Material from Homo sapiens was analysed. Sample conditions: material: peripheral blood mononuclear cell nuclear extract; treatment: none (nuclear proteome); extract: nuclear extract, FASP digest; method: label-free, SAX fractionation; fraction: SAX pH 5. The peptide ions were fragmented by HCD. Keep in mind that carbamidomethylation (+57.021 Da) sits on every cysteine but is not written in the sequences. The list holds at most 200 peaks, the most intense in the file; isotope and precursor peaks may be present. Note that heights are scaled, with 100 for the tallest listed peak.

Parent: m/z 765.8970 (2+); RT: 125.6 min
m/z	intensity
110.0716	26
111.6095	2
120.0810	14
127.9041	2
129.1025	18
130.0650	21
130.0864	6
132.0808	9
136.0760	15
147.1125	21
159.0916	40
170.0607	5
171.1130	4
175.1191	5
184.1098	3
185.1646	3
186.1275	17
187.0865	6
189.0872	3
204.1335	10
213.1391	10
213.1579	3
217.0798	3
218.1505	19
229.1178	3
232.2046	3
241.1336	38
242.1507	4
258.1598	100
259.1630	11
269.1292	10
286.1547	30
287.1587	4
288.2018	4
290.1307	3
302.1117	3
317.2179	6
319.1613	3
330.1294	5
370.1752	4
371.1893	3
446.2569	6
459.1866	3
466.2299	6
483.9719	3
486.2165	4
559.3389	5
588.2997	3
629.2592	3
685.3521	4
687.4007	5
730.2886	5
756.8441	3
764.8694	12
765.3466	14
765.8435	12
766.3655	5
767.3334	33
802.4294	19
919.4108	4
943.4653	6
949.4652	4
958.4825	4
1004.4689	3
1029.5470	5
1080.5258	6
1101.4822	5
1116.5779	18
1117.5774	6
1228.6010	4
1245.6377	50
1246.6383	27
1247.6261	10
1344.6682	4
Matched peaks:
129.1025	y1-H2O+
130.0864	y1-NH3+
147.1125	y1+
159.0916	imm(W)
171.1130	internal-VA
189.0872	internal-ES-CO
217.0798	internal-ES
218.1505	y2+
229.1178	internal-VE
242.1507	internal-QI
258.1598	a2+
259.1630	a2+ iso1
286.1547	b2+
287.1587	b2+ iso1
317.2179	y3+
371.1893	internal-QIE
446.2569	y4+
486.2165	internal-DQIE
559.3389	y5+
687.4007	y6+
802.4294	y7+
1029.5470	y9+
1116.5779	y10+
1117.5774	y10+ iso1
1228.6010	y11-NH3+
1245.6377	y11+
1246.6383	y11+ iso1
ID: WVESNLDQIEVAK (very strong)
Precursor mass error: +4.5 ppm; Cleavages seen: 10 of 12; From protein: Prolow-density lipoprotein receptor-related protein 1 (LRP1, Q07954); Location: 1360-1372; Measured neutral mass: 1529.779 Da